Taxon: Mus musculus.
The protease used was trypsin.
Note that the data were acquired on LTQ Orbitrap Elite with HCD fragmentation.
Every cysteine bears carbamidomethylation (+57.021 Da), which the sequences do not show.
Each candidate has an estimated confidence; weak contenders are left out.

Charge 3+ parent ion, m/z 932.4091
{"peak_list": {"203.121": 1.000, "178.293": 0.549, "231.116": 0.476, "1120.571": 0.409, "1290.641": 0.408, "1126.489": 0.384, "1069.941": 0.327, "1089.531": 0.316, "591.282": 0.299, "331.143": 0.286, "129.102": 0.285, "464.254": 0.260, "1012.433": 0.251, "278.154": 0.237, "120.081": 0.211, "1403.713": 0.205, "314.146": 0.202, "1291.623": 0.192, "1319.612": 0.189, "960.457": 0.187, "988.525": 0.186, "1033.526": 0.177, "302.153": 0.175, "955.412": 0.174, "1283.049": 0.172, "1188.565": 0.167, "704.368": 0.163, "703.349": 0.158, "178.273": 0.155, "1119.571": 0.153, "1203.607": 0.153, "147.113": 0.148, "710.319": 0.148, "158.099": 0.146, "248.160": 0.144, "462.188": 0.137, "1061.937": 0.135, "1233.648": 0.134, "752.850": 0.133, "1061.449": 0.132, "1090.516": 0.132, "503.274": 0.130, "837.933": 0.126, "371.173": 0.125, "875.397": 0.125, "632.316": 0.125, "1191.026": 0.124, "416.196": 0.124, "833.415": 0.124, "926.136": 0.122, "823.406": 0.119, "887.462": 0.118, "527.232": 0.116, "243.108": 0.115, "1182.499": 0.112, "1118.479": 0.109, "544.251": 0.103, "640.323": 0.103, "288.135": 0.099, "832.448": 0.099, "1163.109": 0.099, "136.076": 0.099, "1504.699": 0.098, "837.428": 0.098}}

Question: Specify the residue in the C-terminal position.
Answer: K = lysine.

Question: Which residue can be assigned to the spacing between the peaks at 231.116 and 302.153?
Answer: The spacing comes out at 71.037. That corresponds to alanine (A), residue mass 71.037.

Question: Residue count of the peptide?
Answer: Residue count: 24.

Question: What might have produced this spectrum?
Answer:
* MVANQLDNCMNGQMVEHLMDSVMK | very strong, 99%

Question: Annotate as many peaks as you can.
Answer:
y1	147.113
y2	278.154
y4	464.254
y6	710.319
y7	823.406
y8	960.457
y10	1188.565
y11	1319.612
y13	1504.699
y13^2	752.850
y15^2	875.397
y16^2	955.412
y17^2	1012.433
y18^2	1069.941
y19^2	1126.489
y22^2	1283.049
b2	231.116
b3	302.153
b4	416.196
b5	544.251
y1-H2O	129.102
b5-NH3	527.232
a2	203.121
int(NQ)	243.108
int(ANQ)	314.146
Likely interfering peptide: AVCMLSNTTAIAEAWAR (2+), giving b3 331.143, y4 503.274, y5 632.316, y6 703.349, y9 988.525, y11 1203.607, y12 1290.641